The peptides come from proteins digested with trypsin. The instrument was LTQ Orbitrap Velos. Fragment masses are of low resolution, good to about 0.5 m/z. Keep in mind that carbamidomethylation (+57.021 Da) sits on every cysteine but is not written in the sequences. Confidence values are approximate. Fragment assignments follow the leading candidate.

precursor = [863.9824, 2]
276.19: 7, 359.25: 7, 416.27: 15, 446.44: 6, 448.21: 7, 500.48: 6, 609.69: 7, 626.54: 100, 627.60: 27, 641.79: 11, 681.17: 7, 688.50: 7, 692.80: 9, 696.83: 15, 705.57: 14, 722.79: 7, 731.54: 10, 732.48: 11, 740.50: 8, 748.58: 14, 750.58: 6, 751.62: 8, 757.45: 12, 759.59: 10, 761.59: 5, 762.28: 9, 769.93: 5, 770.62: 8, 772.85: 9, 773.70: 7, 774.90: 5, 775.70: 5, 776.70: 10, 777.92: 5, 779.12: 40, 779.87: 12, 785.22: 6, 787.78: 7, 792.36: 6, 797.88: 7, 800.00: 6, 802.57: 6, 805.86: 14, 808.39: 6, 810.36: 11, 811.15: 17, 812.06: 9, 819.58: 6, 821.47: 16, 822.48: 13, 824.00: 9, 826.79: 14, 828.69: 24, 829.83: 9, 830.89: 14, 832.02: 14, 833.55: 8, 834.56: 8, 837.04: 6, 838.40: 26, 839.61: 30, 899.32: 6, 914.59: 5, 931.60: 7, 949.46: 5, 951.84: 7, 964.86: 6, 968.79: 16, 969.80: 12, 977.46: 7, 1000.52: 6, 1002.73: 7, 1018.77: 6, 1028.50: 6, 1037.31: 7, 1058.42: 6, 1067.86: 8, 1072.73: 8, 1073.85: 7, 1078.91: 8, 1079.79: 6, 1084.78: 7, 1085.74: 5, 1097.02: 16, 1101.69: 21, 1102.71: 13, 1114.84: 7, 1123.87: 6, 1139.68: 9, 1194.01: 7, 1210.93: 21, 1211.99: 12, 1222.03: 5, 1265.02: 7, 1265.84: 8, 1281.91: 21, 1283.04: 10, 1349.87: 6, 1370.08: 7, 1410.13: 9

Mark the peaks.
{"416.27": "y3", "626.54": "y5", "839.61": "y7", "968.79": "y8", "1097.02": "y9", "1210.93": "y10", "1281.91": "y11", "641.79": "y11++", "1410.13": "y12", "705.57": "y12++", "779.12": "y13++", "828.69": "y14++", "446.44": "b4", "759.59": "b7", "1002.73": "b9", "1101.69": "b10", "500.48": "b5-NH3", "1084.78": "b10-NH3", "627.60": "y5 iso1", "969.80": "y8 iso1", "1085.74": "b10-NH3 iso1", "1102.71": "b10 iso1", "1211.99": "y10 iso1", "1283.04": "y11 iso1"}

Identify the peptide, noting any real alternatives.
AVFQANQENVPILKR (confidence 0.99)